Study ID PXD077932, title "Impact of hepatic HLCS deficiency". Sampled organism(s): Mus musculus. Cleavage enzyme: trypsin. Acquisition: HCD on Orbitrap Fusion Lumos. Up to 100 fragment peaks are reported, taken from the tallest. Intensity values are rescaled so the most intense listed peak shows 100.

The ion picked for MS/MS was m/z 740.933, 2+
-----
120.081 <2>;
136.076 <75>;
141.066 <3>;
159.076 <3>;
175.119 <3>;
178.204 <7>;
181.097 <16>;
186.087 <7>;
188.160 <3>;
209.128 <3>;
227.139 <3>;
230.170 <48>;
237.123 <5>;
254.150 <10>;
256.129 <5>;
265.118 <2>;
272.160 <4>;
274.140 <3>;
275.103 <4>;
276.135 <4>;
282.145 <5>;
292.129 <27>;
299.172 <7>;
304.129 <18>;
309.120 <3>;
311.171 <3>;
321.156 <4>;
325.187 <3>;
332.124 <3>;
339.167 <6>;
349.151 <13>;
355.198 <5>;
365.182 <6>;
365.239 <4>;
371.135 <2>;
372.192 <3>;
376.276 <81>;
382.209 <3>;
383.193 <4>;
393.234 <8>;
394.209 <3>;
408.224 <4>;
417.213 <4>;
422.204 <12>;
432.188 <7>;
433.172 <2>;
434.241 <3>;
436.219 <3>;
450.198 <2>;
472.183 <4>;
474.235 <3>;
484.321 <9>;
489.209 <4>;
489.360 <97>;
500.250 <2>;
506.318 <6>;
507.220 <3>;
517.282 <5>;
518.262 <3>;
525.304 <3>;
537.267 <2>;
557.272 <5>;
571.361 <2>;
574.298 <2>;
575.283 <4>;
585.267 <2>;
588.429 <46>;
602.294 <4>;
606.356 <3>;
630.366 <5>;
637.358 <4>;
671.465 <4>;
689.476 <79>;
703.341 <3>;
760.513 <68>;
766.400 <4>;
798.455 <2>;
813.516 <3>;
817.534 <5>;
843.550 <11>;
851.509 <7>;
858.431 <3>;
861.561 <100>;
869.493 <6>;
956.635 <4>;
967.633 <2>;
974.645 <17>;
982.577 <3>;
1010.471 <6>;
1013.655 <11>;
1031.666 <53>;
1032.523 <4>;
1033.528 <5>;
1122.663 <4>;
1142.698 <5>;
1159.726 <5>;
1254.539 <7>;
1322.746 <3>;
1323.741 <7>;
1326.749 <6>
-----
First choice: GTYQGLTATVLK(+229.16) - 0.99
Modifications: a TMT 6/10/11-plex tag on K12
Formula: C64[13C]4H114N15[15N]O20
Theoretical neutral mass: 1479.8500 Da
Bond coverage: 10 of 11
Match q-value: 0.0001
Protein: Tricarboxylate transport protein, mitochondrial (Slc25a1, Q8JZU2)
Species: Mus musculus
Measured neutral mass: 1479.851 Da
Order not shown by the fragments: G1-T2
Ion assignments:
136.076 Imm-Y
141.066 b2-H2O
159.076 b2
186.087 internal QG
230.170 cleaved tag
237.123 internal TY-CO
254.150 internal GLT-H2O
256.129 internal TAT-H2O
265.118 internal TY
272.160 internal GLT
274.140 internal TAT
292.129 internal YQ
299.172 internal QGL
304.129 b3-H2O
349.151 internal YQG
376.276 y1
422.204 a4
432.188 b4-H2O
433.172 b4-NH3
450.198 b4
489.209 b5-H2O
489.360 y2
507.220 b5
571.361 y9-H2O++
588.429 y3
602.294 b6-H2O
671.465 y4-H2O
689.476 y4
703.341 b7-H2O
760.513 y5
843.550 y6-H2O
861.561 y6
956.635 y7-H2O
974.645 y7
1013.655 y8-H2O
1031.666 y8
1142.698 y9-NH3
1159.726 y9